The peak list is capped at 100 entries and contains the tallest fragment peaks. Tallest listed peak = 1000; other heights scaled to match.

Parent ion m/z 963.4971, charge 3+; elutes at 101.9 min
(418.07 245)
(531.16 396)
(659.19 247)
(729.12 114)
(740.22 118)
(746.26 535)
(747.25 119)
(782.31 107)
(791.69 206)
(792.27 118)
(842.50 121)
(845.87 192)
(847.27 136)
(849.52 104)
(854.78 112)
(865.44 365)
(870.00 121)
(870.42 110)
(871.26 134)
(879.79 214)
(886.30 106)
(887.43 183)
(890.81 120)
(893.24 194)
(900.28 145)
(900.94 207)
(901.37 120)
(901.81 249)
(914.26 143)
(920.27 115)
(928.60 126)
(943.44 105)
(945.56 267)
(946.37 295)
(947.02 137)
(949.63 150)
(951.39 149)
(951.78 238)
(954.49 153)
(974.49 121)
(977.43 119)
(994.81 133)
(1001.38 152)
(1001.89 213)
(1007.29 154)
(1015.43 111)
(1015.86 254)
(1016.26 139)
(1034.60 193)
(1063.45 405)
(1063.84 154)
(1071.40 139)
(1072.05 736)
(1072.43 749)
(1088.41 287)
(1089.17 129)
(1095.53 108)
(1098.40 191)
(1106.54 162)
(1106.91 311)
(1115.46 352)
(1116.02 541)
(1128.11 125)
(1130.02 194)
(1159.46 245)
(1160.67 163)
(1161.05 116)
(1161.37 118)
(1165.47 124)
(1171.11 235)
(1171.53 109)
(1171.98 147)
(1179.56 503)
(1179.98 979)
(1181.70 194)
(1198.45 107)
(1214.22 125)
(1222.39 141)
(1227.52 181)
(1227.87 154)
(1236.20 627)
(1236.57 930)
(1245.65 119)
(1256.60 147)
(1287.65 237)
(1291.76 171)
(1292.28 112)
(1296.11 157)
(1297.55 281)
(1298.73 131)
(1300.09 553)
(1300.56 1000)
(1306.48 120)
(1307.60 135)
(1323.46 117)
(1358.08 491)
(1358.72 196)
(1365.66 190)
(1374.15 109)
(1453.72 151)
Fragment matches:
418.07 y3+ +QDR
531.16 y4+ +L
659.19 y5+ +Q
746.26 y6+ +S
974.49 y8+ +DL
1088.41 y9+ +N
1159.46 y10+ +A
1306.48 y11+ +F
845.87 y15++
1001.38 y18++ +PDV
1130.02 y20++ +TR
1165.47 y21++ +A
887.43 b8+
1198.45 b11+ +PDV
1297.55 b12+ +V
1453.72 b14+ +GV
865.44 b16++ +EF
1015.43 b19++ +AND
1072.43 b20++ +L
1116.02 b21++ +S
1179.98 b22++ +Q
1236.57 b23++ +L
1300.56 b24++ +Q
1358.08 b25++ +D
870.42 b8-NH3+
747.25 y6+ 13C
1298.73 b12+ 13C
Assignment: IGQFLATRPDVVGVEFANDLSQLQDR
Reliability: near certain
Not ruled out: nothing close
Molecular formula: C127H202N36O41
Precursor error: -4.6 ppm
Explained intensity: 40%
Cleavages seen: 17 of 25
Precursor neutral mass: 2887.469 Da
Stretches of unproven order: I1-L5, T7-R8, P9-V11, G13-V14

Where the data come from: Sample: Rhizobium cf. leguminosarum. The digest was prepared with trypsin. Acquisition: CID on LTQ Orbitrap Elite. Fragment masses are of low resolution, good to about 0.5 m/z.